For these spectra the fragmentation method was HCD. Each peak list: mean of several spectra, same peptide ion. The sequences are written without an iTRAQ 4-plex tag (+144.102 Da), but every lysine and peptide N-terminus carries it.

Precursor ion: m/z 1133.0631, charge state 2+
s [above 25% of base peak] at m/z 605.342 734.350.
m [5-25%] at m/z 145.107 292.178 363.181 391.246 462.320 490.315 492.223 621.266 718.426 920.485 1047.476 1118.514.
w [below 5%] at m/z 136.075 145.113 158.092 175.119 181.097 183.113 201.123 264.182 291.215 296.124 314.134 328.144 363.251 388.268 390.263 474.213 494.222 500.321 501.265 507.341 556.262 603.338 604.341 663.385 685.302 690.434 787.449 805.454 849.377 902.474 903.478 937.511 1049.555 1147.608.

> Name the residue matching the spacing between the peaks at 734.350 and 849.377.
The gap is 115.027, which matches aspartate (D), residue mass 115.027.

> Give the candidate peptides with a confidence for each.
{"FVVDLSDQVAPTDIEEGMR": "confident"}

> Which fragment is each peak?
145.11: intact tag
158.09: y1-NH3
175.12: y1
183.11: internal LS-H2O
201.12: internal LS
264.18: a1
292.18: b1
296.12: internal PTD-H2O
314.13: internal PTD
363.18: y3
363.25: a2
391.25: b2
462.32: a3
474.21: y4-H2O
490.32: b3
492.22: y4
556.26: internal PTDIE
605.34: b4
621.27: y5
685.30: internal PTDIEE
690.43: a5
718.43: b5
734.35: y6
787.45: b6-H2O
805.45: b6
849.38: y7
902.47: b7-H2O
903.48: b7-H2O iso1
920.49: b7
1047.48: y9
1118.51: y10
1147.61: b9

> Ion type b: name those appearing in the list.
b1, b2, b3, b4, b5, b6, b7 and b9.

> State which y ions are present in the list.
y1, y3, y4, y5, y6, y7, y9 and y10.